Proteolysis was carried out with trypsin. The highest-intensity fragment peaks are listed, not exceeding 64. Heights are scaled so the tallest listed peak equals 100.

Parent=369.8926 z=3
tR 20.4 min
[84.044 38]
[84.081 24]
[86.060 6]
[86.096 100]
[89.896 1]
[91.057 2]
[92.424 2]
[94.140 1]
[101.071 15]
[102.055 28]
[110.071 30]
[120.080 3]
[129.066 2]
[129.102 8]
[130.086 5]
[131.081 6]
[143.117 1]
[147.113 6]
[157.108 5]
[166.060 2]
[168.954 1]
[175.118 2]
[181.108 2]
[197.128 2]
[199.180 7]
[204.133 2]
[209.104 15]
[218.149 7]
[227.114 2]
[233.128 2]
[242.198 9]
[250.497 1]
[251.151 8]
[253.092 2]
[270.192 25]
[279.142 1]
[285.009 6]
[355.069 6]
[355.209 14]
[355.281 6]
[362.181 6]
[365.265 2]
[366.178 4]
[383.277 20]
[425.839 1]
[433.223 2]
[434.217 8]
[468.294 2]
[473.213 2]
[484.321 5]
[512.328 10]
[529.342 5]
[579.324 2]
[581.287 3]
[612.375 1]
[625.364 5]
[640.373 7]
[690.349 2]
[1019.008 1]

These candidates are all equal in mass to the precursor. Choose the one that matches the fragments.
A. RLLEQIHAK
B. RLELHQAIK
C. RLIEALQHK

Option A. Matches (b and y ions) = 7 for A, 3 for B and 4 for C.

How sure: very high
What each peak is:
147.113  y1
218.149  y2
355.209  y3
468.294  y4
270.192  b2
383.277  b3
640.373  b5
129.102  y1-H2O
130.086  y1-NH3
579.324  y5-NH3
365.265  b3-H2O
242.198  a2
355.281  a3
181.108  internal HA-CO
209.104  internal HA
251.151  internal IH
84.044  imm(E-H2O)
84.081  imm(K-NH3)
86.096  imm(L/I)
101.071  imm(Q)
102.055  imm(E)
110.071  imm(H)